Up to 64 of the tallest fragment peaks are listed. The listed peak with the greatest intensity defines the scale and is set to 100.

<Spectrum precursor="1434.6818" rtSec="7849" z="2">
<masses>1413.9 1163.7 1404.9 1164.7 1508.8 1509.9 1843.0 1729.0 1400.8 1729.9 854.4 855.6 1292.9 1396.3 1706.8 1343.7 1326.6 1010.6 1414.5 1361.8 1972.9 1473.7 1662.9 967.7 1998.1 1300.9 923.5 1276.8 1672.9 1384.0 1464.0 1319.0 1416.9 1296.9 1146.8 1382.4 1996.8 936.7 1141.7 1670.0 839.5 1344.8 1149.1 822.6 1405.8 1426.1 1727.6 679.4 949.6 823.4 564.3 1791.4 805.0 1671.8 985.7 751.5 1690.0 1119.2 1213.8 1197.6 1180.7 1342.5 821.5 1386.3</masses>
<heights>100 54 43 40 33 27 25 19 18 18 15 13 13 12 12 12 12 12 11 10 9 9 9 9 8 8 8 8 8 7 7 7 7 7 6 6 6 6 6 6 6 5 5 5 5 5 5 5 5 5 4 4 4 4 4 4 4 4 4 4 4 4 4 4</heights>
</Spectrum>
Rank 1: [Carbamyl]-EAAEGDLKGILGYSEEPLVSGDYNGNK, probability 35%
Assignments: 854.4 -> y8, 1163.7 -> y11 +PLV, 1292.9 -> y12 +E, 1508.8 -> y14 +SE, 1671.8 -> y15 +Y, 1729.0 -> y16 +G, 1197.6 -> b12, 1361.8 -> b26++, 936.7 -> y9-NH3, 1146.8 -> y11-NH3, 1404.9 -> y13-NH3, 839.5 -> b8-H2O, 1010.6 -> b10-NH3, 1180.7 -> b12-NH3, 1343.7 -> b13-NH3, 1998.1 -> b19-NH3, 1164.7 -> y11 M+1, 1344.8 -> b13-NH3 M+1, 1405.8 -> y13-NH3 M+1, 1509.9 -> y14 M+1, 1729.9 -> y16 M+1

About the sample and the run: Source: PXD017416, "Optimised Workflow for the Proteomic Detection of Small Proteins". The sample originates from Bacillus subtilis subsp. subtilis str. 168. Digestion protease: trypsin. The experiment used CID for fragmentation. Fragments were measured at unit resolution, so match them within 0.5 m/z.